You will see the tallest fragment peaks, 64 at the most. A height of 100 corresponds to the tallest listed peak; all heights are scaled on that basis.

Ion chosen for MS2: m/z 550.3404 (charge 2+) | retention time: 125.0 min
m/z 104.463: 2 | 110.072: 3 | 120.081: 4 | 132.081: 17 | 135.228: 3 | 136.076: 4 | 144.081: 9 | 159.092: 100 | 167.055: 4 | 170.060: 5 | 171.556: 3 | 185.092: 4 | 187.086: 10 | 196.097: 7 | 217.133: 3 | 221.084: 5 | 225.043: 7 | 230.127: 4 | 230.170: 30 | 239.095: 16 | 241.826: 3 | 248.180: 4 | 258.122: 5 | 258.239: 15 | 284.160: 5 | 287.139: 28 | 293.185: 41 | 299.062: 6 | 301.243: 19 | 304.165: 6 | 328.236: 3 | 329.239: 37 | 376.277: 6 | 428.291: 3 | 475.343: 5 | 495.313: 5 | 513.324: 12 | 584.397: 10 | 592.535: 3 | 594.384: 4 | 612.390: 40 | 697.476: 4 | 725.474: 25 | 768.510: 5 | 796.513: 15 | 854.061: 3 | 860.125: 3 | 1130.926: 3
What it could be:
1) [+229.1629]-VPSVLAWV, 0.98
Mods: a TMT 6/10/11-plex tag on the N-terminus
Formula: C51[13C]4H87N10[15N]O12
Mass error: +2.0 ppm
Matched intensity: 58%
Backbone bonds with an ion: 5 of 7
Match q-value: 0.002
Precursor neutral mass: 1098.666 Da
Specificity: one end was not made by the enzyme
Stretches of unproven order: P2-S3, W7-V8
Fragment assignments: 304.165 (y2), 329.239 (b1), 513.324 (b3), 612.390 (b4), 725.474 (b5), 796.513 (b6), 495.313 (b3-H2O), 594.384 (b4-H2O), 301.243 (a1), 584.397 (a4), 697.476 (a5), 185.092 (internal PS), 230.127 (internal AW-CO), 258.122 (internal AW), 284.160 (internal PSV), 159.092 (imm(W)), 230.170 (tag ion)

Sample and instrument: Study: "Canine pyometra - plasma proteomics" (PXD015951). Derived from Canis lupus familiaris. Recorded for this sample: material: blood plasma. Digest: trypsin. Instrument for these spectra: Q Exactive Plus.